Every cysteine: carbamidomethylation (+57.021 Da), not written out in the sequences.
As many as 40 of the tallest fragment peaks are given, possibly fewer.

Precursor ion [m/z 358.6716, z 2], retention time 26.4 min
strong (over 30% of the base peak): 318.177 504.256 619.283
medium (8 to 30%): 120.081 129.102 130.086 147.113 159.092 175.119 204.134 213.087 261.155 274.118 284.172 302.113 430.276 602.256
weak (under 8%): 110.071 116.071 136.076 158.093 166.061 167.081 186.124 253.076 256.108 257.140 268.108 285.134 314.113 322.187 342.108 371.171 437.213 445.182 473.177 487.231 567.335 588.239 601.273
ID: PN[Deamidated]WGGGK
Match confidence: 0.99
Elemental formula: C32H45N9O10 | Species: Homo sapiens | Observed mass: 715.329 Da | Residues whose order the peaks leave open: none
Peak labels:
129.102	y1-H2O
130.086	y1-NH3
147.113	y1
159.092	imm. W
186.124	y2-H2O
204.134	y2
213.087	b2
261.155	y3
274.118	int(N[Deamidated]W-CO)
302.113	int(N[Deamidated]W)
318.177	y4
371.171	a3
487.231	y5-NH3
504.256	y5
602.256	y6-NH3
619.283	y6

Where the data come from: The biological source of the sample is Homo sapiens. The sample: clinical group: histologically normal; time: adult; material: prostate; extract: SDS-PAGE gel protein fractionation; method: gel fractionation, LTQ Orbitrap Elite; fraction: 20. Peptides were generated by digestion with trypsin. Ions fragmented via HCD.